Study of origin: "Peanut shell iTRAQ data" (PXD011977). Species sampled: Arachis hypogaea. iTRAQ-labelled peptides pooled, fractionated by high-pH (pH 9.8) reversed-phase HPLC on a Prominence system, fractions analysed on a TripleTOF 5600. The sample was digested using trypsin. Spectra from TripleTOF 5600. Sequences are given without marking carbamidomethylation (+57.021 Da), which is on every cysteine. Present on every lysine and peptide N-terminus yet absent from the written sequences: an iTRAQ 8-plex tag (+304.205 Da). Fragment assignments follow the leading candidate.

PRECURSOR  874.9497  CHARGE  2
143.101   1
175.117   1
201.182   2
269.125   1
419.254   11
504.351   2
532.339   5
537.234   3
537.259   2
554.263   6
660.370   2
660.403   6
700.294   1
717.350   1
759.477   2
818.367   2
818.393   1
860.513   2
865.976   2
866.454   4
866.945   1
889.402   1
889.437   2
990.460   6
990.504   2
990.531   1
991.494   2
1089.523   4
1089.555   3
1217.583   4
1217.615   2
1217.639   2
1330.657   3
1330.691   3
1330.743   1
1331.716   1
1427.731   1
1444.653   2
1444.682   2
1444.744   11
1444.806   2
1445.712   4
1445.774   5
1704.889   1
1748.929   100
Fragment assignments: 175.117: y1 +R, 554.263: y5, 818.367: y7 +TY, 889.402: y8 +A, 990.460: y9 +T, 1089.523: y10 +V, 1217.583: y11 +Q, 1330.691: y12 +L, 419.254: b1 +N, 532.339: b2 +L, 660.403: b3 +Q, 759.477: b4 +V, 860.513: b5 +T, 537.234: y5-NH3, 700.294: y6-NH3, 504.351: a2, 865.976: prec-H2O²⁺, 866.454: prec-NH3²⁺
Possible identities:
1. NLQVTATYPD(-18.01)GQR [fairly confident, 85%]
Calculated mass: 1747.9160 Da | Precursor error: -17.8 ppm | Explained intensity: 29% | Cleavages seen: 8 of 12 | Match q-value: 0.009 | Order not fixed by the main ion series: T7-Y8, P9-Q12